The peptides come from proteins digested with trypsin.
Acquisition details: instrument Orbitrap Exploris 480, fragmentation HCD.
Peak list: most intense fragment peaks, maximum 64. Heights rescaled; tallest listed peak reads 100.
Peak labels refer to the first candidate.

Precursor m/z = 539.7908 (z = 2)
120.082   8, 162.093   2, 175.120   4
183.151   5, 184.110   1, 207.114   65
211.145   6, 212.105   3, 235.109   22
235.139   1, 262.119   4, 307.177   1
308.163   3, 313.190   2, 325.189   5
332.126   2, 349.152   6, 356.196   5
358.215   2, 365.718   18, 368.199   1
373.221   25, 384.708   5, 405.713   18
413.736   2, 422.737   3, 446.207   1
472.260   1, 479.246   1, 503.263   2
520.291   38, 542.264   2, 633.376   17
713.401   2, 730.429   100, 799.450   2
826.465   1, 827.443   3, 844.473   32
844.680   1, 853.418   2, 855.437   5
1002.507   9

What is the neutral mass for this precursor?
1077.567 Da, which is the difference m/z − 1.00728 multiplied by 2.

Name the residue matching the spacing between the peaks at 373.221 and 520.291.
The spacing comes out at 147.070. That corresponds to phenylalanine (F), residue mass 147.068.

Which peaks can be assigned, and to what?
175.120 y1 +R, 373.221 y3 +PT, 520.291 y4 +F, 633.376 y5 +L, 730.429 y6 +P, 365.718 y6++, 844.473 y7 +N, 422.737 y7++, 235.109 b2 +SF, 349.152 b3 +N, 446.207 b4 +P, 356.196 y3-NH3, 503.263 y4-NH3, 713.401 y6-NH3, 826.465 y7-H2O, 827.443 y7-NH3, 413.736 y7-H2O++, 332.126 b3-NH3, 542.264 b5-NH3, 207.114 a2, 183.151 int. PL-CO, 184.110 int. NP-CO, 211.145 int. PL, 212.105 int. NP, 262.119 int. FN, 325.189 int. NPL, 358.215 int. PLF, 472.260 int. FNPL, 120.082 F immonium

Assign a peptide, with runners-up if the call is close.
SFNPLFPTR (99%)

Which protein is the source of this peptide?
4Fe-4S ferredoxin (C3Y92_18550, A0A4P6HSM4, Solidesulfovibrio carbinolicus), residues 181 to 189.

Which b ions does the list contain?
b2, b3 and b4.